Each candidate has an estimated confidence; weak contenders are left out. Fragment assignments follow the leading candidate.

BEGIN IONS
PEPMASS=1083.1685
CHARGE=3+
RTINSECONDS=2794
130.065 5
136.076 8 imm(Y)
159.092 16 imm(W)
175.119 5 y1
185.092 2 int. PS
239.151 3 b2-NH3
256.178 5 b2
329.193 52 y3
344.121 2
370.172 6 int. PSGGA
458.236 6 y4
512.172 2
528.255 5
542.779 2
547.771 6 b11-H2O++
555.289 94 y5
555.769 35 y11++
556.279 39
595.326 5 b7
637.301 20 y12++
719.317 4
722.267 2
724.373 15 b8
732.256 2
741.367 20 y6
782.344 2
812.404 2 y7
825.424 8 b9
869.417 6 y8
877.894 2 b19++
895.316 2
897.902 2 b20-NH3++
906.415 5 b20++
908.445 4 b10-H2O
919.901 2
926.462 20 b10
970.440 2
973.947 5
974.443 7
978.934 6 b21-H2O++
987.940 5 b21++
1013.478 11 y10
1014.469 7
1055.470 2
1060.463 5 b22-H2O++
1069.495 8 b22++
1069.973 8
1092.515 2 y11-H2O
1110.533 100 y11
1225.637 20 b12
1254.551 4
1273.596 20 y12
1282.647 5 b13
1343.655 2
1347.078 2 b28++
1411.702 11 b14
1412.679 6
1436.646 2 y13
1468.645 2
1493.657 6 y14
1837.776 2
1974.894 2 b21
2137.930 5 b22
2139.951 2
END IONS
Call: VRGGGPAETTWLGEGGGGDGYYPSGGAWPEPGR (confident, 99%)
Molecular formula: C143H203N41O47
Theoretical neutral mass: 3246.4755 Da
Error: +2.5 ppm
Intensity explained: 83%
Protein match: BAG family molecular chaperone regulator 4 (BAG4, O95429)
Protein positions: 52-84
Protein's organism: Homo sapiens
Order not fixed by the main ion series: V1-R2, G3-A7, W11-L12, G15-D19, S24-G25, P31-G32

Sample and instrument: Species of origin: Homo sapiens. Sample conditions: strain: HEK293T; medium: DMEM with 10% fetal calf serum and 2 mM glutamine; method: Q Exactive, HCD, label-free. Protein cleavage by trypsin. MS2 fragmentation method: HCD.